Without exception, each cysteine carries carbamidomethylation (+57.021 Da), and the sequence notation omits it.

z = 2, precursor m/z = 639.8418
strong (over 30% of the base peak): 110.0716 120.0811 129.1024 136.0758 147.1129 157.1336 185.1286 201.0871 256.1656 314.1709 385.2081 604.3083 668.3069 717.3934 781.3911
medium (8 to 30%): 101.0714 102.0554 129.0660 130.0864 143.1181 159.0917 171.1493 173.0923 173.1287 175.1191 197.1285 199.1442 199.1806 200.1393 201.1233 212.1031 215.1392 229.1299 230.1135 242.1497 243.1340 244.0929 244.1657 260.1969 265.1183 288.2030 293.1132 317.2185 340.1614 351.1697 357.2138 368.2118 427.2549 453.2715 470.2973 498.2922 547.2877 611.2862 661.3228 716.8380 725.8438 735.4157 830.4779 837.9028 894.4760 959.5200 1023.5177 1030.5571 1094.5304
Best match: ALAEILGPYGM(ox)K
Est. probability: 0.99
Other contenders: none in contention
Calculated monoisotopic mass: 1277.6690 Da
Share of listed intensity explained: 67%
Backbone bonds with an ion: 8 of 11
Neutral mass: 1277.669 Da
Fragment matches: 102.0554: immonium E, 129.1024: y1-H2O, 130.0864: y1-NH3, 136.0758: immonium Y, 147.1129: y1, 157.1336: a2, 173.0923: int AE-CO, 185.1286: b2, 201.0871: int AE, 215.1392: int EI-CO, 243.1340: int EI, 256.1656: b3, 314.1709: int LAE, 351.1697: y3, 357.2138: a4, 385.2081: b4, 427.2549: int LAEI, 470.2973: a5, 498.2922: b5, 547.2877: y5-CH4SO, 604.3083: y6-CH4SO, 611.2862: y5, 668.3069: y6, 717.3934: y7-CH4SO, 781.3911: y7, 830.4779: y8-CH4SO, 894.4760: y8, 959.5200: y9-CH4SO, 1023.5177: y9, 1030.5571: y10-CH4SO

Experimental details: Derived from Mus musculus. Methanol-fixed infected cells (2 h post-infection) stained for GBP2 and T. gondii; AutoSTOMP 2-photon photo-biotinylation of target regions; urea/SDS lysis, streptavidin bead enrichment, SDS elution, trypsin digestion; label-free LC-MS/MS on Q Exactive HF. The sample: strain: T. gondii ME49 expressing GFP and luciferase; material: bone marrow-derived dendritic cells; treatment: Toxoplasma gondii infection; time: 2 h post-infection. Proteins were digested with trypsin. Instrument: Q Exactive HF (fragmentation by HCD).